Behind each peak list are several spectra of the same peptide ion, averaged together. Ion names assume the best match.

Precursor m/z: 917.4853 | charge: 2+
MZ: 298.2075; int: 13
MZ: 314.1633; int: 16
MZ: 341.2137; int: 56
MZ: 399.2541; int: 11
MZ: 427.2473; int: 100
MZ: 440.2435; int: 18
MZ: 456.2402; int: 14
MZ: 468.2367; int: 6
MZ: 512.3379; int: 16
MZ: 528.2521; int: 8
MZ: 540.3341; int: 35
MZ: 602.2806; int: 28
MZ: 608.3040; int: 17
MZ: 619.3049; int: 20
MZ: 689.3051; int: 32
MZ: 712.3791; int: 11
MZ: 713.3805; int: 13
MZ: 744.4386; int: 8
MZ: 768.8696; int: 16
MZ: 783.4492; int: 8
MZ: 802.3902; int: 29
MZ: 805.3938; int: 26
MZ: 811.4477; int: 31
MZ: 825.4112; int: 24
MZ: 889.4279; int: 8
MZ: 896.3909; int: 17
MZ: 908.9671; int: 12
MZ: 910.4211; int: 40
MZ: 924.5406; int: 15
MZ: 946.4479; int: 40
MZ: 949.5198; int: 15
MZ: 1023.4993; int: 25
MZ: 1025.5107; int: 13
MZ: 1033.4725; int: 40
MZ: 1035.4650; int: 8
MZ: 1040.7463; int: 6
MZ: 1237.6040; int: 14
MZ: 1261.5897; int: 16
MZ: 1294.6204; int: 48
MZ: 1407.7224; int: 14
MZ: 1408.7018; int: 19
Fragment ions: b3 (298.2075), y3 (341.2137), a4 (399.2541), b4 (427.2473), y4 (456.2402), a5 (512.3379), b5 (540.3341), y5-NH3 (602.2806), y5 (619.3049), b7 (712.3791), y13^2+ (768.8696), a8 (783.4492), b8 (811.4477), y14^2+ (825.4112), precursor-NH3^2+ (908.9671), y7 (910.4211), b9 (924.5406), y8 (1023.4993), y10 (1237.6040), y11 (1294.6204), y12 (1407.7224)
ID: AILEIGDVLQYYDPPK
Confidence in the match: 99%
Elemental formula: C86H132N18O26; Bonds covered: 11 of 15; Order taken from the database: A1-I2, Q10-Y11, P14-K16

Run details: This sample is of Zea mays origin. MS2 fragmentation method: CID.